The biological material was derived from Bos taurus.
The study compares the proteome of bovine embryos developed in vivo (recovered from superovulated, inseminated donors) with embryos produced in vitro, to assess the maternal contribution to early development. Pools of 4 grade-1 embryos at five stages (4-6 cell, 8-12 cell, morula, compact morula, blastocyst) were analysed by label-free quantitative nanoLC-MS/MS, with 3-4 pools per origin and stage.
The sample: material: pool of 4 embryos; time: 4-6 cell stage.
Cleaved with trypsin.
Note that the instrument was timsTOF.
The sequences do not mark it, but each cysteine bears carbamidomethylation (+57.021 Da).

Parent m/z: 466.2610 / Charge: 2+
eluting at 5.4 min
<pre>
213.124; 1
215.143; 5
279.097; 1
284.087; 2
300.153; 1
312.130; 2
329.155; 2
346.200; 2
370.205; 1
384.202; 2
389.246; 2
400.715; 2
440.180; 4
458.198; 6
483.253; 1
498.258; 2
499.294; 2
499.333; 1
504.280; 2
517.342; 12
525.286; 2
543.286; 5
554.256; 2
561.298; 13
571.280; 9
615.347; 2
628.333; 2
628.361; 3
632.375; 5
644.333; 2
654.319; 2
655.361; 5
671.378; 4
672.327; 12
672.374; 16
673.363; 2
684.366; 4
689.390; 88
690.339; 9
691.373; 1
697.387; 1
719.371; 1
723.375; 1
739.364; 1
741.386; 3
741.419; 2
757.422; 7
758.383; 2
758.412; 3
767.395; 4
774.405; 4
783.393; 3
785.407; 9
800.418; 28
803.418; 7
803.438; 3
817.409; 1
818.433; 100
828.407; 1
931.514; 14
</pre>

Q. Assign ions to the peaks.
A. y7 at 818.433; y6 at 689.390; y7-H2O at 800.418; y6-NH3 at 672.374; p at 931.514; y4 at 517.342; b5 at 571.280; b7 at 785.407; internal-EGDR at 458.198; y5 at 632.375; a5 at 543.286; b7-H2O at 767.395; b6 at 684.366; y6-H2O at 671.378; internal-GDR at 329.155; y5-NH3 at 615.347; b7-H2O^2 at 384.202; b5-NH3 at 554.256; y7-H2O^2 at 400.715; y4-H2O at 499.333; b3 at 300.153

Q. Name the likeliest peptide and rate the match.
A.
* LEGDRLTK (confident)

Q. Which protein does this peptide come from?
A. Complement C3 (C3, Q2UVX4), residues 1201 to 1208 (not unique: other genes encoding it, 1).

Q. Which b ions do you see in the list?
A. b3, b5, b6 and b7.

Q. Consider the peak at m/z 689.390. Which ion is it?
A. m/z: 689.390 | Ion: y6 | Description: the last 6 residues (GDRLTK), charge 1+